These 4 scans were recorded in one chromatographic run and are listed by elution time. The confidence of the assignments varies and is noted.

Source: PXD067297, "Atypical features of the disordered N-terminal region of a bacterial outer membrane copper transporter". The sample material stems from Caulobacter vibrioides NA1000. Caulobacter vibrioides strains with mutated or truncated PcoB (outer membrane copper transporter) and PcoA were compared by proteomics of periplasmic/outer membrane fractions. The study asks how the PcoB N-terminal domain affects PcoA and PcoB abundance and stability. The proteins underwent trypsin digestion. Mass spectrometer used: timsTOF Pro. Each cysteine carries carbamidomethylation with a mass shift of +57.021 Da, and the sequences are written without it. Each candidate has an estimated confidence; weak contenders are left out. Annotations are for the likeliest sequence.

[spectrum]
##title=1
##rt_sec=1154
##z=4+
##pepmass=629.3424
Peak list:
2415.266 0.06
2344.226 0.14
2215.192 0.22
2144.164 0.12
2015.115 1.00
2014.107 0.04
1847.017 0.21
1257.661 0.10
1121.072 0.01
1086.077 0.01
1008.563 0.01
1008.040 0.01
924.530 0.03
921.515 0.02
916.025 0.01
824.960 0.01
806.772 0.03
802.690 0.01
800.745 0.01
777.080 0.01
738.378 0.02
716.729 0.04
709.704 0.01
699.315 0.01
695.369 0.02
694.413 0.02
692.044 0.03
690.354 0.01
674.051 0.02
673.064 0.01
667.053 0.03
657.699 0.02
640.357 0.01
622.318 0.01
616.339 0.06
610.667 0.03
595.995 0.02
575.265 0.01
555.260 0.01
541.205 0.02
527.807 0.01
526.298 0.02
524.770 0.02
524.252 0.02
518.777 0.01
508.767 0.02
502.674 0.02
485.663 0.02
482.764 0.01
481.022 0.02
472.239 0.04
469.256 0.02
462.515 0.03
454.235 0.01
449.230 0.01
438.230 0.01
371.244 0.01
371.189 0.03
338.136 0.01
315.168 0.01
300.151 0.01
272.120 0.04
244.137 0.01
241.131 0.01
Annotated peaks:
  371.244 y3
  526.298 y10^2
  1847.017 y18
  616.339 y18^3
  2015.115 y20
  2144.164 y21
  2215.192 y22
  2344.226 y23
  2415.266 y24
  300.151 b3
  371.189 b4
  1121.072 b23^2
  694.413 y6-NH3
  469.256 y9-NH3^2
  1257.661 parent^2
  244.137 int(SR)
  438.230 int(PAPAT)
Likeliest peptide: VAEAEPAPATTRPATPAATPSRPVR
ID confidence: likely, 80%
Close rivals: none of these [long shot, 20%]

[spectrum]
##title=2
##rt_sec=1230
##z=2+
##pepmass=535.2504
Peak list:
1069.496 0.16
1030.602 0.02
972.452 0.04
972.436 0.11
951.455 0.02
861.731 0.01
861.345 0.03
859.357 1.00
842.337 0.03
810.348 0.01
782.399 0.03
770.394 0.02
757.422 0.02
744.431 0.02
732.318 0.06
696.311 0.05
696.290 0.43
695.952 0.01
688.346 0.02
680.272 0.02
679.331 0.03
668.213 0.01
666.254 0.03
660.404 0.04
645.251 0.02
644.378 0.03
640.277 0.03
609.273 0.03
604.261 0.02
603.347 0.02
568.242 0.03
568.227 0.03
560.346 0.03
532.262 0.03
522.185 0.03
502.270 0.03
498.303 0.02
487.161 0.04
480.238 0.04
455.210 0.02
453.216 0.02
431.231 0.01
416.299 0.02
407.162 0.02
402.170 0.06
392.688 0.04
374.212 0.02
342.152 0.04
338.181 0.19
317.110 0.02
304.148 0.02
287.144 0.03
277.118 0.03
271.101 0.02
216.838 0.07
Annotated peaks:
  338.181 y2
  453.216 y3
  568.242 y4
  696.290 y6
  859.357 y7
  972.436 y8
  374.212 b3
  431.231 b4
  502.270 b5
  732.318 b7
  842.337 y7-NH3
  1069.496 parent
Likeliest peptide: PIYGADDYR
ID confidence: near certain, 99%

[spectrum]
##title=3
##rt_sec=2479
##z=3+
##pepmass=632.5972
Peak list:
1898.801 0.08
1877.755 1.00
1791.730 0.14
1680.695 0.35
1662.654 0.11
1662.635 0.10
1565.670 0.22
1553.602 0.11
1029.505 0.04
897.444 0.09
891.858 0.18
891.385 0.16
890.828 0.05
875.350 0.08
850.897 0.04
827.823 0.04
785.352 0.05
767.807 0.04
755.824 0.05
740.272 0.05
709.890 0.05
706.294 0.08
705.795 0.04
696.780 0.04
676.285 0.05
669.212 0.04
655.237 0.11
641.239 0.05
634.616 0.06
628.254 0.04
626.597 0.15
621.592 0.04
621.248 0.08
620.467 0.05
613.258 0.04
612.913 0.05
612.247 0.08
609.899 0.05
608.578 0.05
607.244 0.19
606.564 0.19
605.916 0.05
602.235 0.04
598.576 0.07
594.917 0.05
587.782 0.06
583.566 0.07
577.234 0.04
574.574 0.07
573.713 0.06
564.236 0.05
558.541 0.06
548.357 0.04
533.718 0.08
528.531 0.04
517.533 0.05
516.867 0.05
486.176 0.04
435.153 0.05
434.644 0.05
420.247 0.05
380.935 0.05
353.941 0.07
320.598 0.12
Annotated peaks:
  897.444 y7
  1565.670 y13
  1680.695 y14
  891.385 y15^2
  602.235 b6
  696.780 y11-NH3^2
  1662.654 y14-H2O
  626.597 parent-H2O^3
Likeliest peptide: NTDGVDLDMFYSQPQK with a calcium ion in place of two protons (+37.947 Da); the site is not settled
ID confidence: long shot, 25%
Close rivals: none of these [likely, 75%]

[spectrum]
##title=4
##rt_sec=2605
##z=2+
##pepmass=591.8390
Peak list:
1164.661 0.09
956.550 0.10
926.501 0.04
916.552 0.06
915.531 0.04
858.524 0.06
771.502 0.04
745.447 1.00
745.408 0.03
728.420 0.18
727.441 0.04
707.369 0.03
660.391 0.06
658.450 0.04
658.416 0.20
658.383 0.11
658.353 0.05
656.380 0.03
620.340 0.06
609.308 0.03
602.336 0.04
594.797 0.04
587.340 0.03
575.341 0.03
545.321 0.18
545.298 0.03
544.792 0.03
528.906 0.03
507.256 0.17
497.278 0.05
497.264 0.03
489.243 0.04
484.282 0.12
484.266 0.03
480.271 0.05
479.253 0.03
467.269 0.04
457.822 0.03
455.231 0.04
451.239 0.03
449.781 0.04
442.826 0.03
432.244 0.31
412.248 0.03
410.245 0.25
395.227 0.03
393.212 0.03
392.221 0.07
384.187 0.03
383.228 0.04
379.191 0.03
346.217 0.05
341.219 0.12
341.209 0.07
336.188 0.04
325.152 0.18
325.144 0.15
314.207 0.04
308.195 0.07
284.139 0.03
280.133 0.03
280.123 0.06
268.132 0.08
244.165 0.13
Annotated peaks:
  244.165 y2
  432.244 y4
  545.321 y5
  658.416 y6
  745.447 y7
  858.524 y8
  268.132 b3
  325.152 b4
  727.441 y7-H2O
  728.420 y7-NH3
  507.256 b6-H2O
  620.340 b7-H2O
  314.207 int(ISI)
  341.219 int(GLGI)
Likeliest peptide: N[Ammonia-loss]GLGISILSTPK
ID confidence: likely, 70%
Close rivals: none of these [long shot, 30%]